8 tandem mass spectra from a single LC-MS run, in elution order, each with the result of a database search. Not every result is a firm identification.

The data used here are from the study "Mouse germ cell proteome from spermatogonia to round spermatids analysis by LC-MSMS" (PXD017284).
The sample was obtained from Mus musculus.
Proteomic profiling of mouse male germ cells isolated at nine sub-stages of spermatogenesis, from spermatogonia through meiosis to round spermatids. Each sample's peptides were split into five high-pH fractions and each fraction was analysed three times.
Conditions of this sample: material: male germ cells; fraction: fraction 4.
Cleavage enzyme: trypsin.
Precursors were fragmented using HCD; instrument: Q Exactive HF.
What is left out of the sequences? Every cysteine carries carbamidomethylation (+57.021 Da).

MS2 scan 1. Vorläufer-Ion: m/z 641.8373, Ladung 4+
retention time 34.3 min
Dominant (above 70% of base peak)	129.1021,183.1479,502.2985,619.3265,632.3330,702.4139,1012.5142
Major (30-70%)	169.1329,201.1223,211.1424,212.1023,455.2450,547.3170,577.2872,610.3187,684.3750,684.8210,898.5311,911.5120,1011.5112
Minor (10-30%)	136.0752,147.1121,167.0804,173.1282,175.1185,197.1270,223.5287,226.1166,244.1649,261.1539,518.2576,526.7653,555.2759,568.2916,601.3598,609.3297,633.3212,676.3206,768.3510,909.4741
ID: IPPNPSVHTHQQQNSPVTVIQNK as its M+1 isotope [90%]
Calculated monoisotopic mass: 2562.3303 Da | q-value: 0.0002 | Source protein: AT-rich interactive domain-containing protein 2 (Arid2, E9Q7E2) | Position in protein: 684-706 | Observed mass: 2563.320 Da (M+1 peak) | Stretches of unproven order: I1-P2, P3-S15, P16-V17, I20-Q21
Fragment ions:
- y1, 147.11
- y2, 261.15
- y4, 502.30
- y5, 601.36
- y6, 702.41
- y8, 898.53
- b2, 211.14
- y1-H2O, 129.10
- a2, 183.15

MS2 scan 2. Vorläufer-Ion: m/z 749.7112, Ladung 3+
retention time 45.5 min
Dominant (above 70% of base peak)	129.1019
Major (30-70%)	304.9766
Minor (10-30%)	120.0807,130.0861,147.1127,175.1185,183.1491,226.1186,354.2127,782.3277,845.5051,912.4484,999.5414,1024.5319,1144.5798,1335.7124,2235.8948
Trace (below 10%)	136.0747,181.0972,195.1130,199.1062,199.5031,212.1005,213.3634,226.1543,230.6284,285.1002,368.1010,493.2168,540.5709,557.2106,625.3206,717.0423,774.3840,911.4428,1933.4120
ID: HM[Oxidation]NSAPQKPTLLSQATFTEK as its M+2 isotope [90%]
Calculated monoisotopic mass: 2244.1209 Da | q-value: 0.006 | Source protein: Nuclear pore complex protein Nup107 (Nup107, Q8BH74) | Position in protein: 767-786 | Observed mass: 2246.112 Da (M+2 peak) | Stretches of unproven order: H1-M2, N3-A5, P6-Q7, P9-L11, S13-A15, T16-E19
Fragment ions:
- y1, 147.11
- y5, 625.32
- y8, 911.44
- y9, 1024.53
- y12, 1335.71
- b2, 285.10
- b5, 557.21
- b7, 782.33
- y1-H2O, 129.10
- y1-NH3, 130.09
- b5-CH4SO, 493.22
- internal PQK, 354.21
- F immonium, 120.08
- y8 13C, 912.45

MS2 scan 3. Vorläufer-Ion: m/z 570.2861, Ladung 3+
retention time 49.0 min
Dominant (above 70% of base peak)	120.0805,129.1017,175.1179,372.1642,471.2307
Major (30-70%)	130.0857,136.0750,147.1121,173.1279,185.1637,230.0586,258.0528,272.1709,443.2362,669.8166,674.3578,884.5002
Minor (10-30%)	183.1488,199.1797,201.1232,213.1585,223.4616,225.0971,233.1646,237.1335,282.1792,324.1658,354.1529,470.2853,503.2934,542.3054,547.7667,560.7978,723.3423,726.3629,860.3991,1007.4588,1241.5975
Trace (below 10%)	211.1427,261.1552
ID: VLSAPPHFHFGQTN[Deamidated]R [98%]
Calculated monoisotopic mass: 1707.8481 Da | Source protein: Elongation factor 1-gamma (Eef1g, Q9D8N0) | Position in protein: 31-45 | Observed mass: 1707.836 Da | Stretches of unproven order: V1-L2, S3-A4, P6-H7, F10-N14
Fragment ions:
- y1, 175.12
- y6, 723.34
- y7, 860.40
- y8, 1007.46
- y10, 1241.60
- y11(2+), 669.82
- b2, 213.16
- b3-H2O, 282.18
- a2, 185.16
- F immonium, 120.08

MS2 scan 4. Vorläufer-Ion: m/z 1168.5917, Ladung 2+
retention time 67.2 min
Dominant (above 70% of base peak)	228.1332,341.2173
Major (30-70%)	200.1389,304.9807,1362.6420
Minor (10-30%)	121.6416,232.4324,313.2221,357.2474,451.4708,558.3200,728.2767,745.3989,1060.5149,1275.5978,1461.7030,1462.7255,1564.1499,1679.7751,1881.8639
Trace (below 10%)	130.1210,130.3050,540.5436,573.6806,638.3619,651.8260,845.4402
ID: NILITTSMVSSQNTATDSNPLK as its M+1 isotope [99%]
Calculated monoisotopic mass: 2334.1737 Da | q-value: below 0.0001 | Source protein: Transcription initiation factor TFIID subunit 9B (Taf9b, Q6NZA9) | Position in protein: 216-237 | Observed mass: 2335.169 Da (M+1 peak) | Stretches of unproven order: N1-I2, S7-M8, S11-Q12, N13-T14, A15-D17, S18-N19, P20-K22
Fragment ions:
- y3, 357.25
- y5, 558.32
- y8, 845.44
- y10, 1060.51
- y12, 1275.60
- y13, 1362.64
- y14, 1461.70
- y16, 1679.78
- y18, 1881.86
- b2, 228.13
- b3, 341.22
- a2, 200.14
- a3, 313.22

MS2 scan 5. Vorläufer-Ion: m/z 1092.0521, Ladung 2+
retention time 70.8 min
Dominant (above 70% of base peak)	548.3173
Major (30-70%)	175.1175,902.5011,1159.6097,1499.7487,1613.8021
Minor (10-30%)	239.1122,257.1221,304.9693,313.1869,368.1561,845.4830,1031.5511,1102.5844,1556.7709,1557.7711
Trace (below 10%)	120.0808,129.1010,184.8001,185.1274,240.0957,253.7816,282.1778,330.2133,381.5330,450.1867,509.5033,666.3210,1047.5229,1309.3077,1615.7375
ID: LAQQQGGPGWGAEGPSLPLYR as its M+1 isotope [99%]
Calculated monoisotopic mass: 2181.0967 Da | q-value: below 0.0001 | Source protein: BLOC-2 complex member HPS6 (Hps6, Q8BLY7) | Position in protein: 586-606 | Observed mass: 2182.090 Da (M+1 peak) | Stretches of unproven order: L1-A2, P8-W10, P15-L17, P18-Y20
Fragment ions:
- y1, 175.12
- y4, 548.32
- y7, 845.48
- y8, 902.50
- y9, 1031.55
- y10, 1102.58
- y11, 1159.61
- y14, 1499.75
- y15, 1556.77
- y16, 1613.80
- b2, 185.13
- b3, 313.19
- b7-NH3, 666.32
- internal QQ, 257.12
- y15 13C, 1557.77

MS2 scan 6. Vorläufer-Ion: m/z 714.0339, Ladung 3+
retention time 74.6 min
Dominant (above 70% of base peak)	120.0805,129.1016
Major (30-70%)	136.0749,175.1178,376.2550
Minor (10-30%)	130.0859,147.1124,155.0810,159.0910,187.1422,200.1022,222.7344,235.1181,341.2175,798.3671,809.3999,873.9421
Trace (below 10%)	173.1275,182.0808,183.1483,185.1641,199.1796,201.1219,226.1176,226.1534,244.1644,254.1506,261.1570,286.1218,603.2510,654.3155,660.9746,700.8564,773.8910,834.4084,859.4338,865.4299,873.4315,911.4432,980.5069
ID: QRPSAEELLTHHFAQLVY as its M+1 isotope [80%]
Observed mass: 2139.080 Da (M+1 peak)
Fragment ions:
- y1, 182.08
- b7, 798.37
- b8, 911.44
- b13(2+), 773.89
- b14(2+), 809.40
- b15(2+), 873.43
- internal QLV, 341.22
- F immonium, 120.08
- Y immonium, 136.07

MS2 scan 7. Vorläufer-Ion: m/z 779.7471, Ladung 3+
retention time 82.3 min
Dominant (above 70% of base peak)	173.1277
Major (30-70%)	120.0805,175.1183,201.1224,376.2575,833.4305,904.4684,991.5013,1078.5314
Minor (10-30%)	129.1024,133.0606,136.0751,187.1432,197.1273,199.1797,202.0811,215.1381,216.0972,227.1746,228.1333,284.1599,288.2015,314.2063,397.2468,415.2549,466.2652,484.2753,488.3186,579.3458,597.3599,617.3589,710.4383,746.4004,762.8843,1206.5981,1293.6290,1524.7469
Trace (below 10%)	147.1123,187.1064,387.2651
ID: SILTSLLLNSSQSSASEETVLR as its M+2 isotope [99%]
Calculated monoisotopic mass: 2334.2278 Da | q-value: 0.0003 | Source protein: Transcription intermediary factor 1-alpha (Trim24, Q64127) | Position in protein: 759-780 | Observed mass: 2336.219 Da (M+2 peak) | Stretches of unproven order: S1-I2, S5-S10
Fragment ions:
- y1, 175.12
- y2, 288.20
- y3, 387.27
- y4, 488.32
- y5, 617.36
- y6, 746.40
- y7, 833.43
- y8, 904.47
- y9, 991.50
- y10, 1078.53
- y11, 1206.60
- y12, 1293.63
- b2, 201.12
- b3, 314.21
- b4, 415.25
- b4-H2O, 397.25
- b5-H2O, 484.28
- b6-H2O, 597.36
- b7-H2O, 710.44
- a2, 173.13
- internal LT-CO, 187.14
- internal LT-H2O, 197.13
- internal IL-CO, 199.18
- internal NS, 202.08
- internal LT, 215.14
- internal SQ, 216.10
- internal IL, 227.17
- internal LN, 228.13

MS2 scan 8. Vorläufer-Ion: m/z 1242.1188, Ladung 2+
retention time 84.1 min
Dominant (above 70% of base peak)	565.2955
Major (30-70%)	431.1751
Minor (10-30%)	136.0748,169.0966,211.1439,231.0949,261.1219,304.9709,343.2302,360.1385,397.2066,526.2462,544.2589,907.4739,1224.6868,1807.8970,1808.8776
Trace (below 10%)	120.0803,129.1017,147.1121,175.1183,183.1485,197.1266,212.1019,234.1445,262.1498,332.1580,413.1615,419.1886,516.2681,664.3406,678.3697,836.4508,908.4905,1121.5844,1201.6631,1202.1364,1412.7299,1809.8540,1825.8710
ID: TEEAIIYSYGFSTIASAIPAYSK as its M+1 isotope [99%]
Calculated monoisotopic mass: 2481.2315 Da | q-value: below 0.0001 | Source protein: Serine palmitoyltransferase 1 (Sptlc1, O35704) | Position in protein: 158-180 | Observed mass: 2482.223 Da (M+1 peak) | Stretches of unproven order: T1-E2, Y7-Y9, G10-I14, S16-A17, P19-A20
Fragment ions:
- y1, 147.11
- y2, 234.14
- y3, 397.21
- y5, 565.30
- y6, 678.37
- y8, 836.45
- y9, 907.47
- y14, 1412.73
- y17, 1825.87
- b2, 231.09
- b3, 360.14
- b4, 431.18
- b5, 544.26
- y1-H2O, 129.10
- y17-H2O, 1807.90
- y17-NH3, 1808.88
- b4-H2O, 413.16
- b5-H2O, 526.25
- internal PA, 169.10
- internal IP-CO, 183.15
- internal IP, 211.14
- internal PAY, 332.16
- internal PAYS, 419.19
- F immonium, 120.08
- Y immonium, 136.07